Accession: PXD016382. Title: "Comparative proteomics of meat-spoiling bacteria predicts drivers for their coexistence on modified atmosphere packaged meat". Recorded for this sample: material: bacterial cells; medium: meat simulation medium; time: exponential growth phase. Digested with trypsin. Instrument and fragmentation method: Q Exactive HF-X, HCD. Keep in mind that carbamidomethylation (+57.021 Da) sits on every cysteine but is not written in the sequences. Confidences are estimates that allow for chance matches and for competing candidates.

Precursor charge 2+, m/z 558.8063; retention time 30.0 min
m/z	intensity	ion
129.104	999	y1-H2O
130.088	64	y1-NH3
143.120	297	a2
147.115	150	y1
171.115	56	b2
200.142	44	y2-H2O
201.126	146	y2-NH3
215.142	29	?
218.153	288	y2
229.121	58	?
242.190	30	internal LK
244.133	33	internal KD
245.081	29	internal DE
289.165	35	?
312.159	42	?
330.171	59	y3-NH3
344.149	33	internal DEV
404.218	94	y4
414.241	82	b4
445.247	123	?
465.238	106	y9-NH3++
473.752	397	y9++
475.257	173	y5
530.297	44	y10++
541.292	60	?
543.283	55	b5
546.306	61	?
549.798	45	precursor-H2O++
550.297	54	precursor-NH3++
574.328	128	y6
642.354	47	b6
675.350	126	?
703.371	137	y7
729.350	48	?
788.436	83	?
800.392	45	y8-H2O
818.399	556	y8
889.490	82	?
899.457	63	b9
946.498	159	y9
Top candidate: GLKDEVAGEAK
Reliability: high
Chemical formula: C47H81N13O18
Mass error: +14.1 ppm
Matched intensity: 86%
Protein match: CsbD family protein (RAK27_09160, A0AAW9JYW7)
Residues: 10-20
Protein's organism: Carnobacterium maltaromaticum
Measured neutral mass: 1115.598 Da
Residues whose order the peaks leave open: G8-E9
Further peaks fit a co-eluting peptide: DLTIEKENR [z=2] - 229.12 b2, 289.17 y2, 546.31 y4, 675.35 y5, 788.44 y6, 889.49 y7